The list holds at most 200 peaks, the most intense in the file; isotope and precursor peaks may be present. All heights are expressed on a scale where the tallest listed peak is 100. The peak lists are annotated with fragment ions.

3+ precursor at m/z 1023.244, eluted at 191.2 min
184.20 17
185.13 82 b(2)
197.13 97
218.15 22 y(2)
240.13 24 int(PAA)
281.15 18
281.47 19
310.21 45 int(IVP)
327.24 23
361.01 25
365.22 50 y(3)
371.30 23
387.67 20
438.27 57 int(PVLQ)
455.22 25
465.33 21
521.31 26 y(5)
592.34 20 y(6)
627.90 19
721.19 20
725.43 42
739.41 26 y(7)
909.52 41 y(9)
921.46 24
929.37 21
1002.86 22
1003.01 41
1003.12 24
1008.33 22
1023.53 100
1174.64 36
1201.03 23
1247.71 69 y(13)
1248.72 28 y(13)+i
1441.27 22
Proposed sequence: AIVPVLQPFGIQEKNWPAAVGLFAGVFAK
Probability: 0.90
Elemental formula: C149H227N35O35
Calculated mass: 3066.7059 Da
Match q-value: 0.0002
Order not fixed by the main ion series: A1-I2, V3-W16, P17-V20, G21-L22, G25-V26, A28-K29

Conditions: Origin (species): Chlorobaculum tepidum TLS. Proteins were digested with trypsin. Fragmentation was carried out by HCD.